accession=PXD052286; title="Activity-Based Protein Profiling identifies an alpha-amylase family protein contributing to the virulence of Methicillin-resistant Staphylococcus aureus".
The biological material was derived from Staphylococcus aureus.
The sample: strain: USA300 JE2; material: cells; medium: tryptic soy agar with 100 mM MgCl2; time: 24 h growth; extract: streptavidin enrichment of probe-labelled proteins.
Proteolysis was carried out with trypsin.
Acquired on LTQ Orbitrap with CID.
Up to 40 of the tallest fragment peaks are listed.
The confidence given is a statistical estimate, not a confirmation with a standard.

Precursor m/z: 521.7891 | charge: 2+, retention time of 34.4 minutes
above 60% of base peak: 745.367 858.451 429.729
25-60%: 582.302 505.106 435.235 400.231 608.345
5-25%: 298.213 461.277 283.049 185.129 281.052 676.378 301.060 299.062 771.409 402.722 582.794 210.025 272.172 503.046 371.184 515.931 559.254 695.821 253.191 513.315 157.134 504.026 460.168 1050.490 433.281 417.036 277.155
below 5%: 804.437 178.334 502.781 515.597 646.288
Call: AIIYFYPR
Assignment confidence: 0.99
Modifications: none; Chemical formula: C53H75N11O11; Monoisotopic mass: 1041.5648 Da; Precursor mass error: -1.1 ppm; Matched intensity: 61%; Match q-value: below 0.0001; Observed mass: 1041.564 Da
Explained peaks: {"272.17": "y2", "435.24": "y3", "582.30": "y4", "745.37": "y5", "858.45": "y6", "429.73": "y6^2", "185.13": "b2", "298.21": "b3", "461.28": "b4", "608.35": "b5", "771.41": "b6", "157.13": "a2", "433.28": "a4", "277.16": "internal IY"}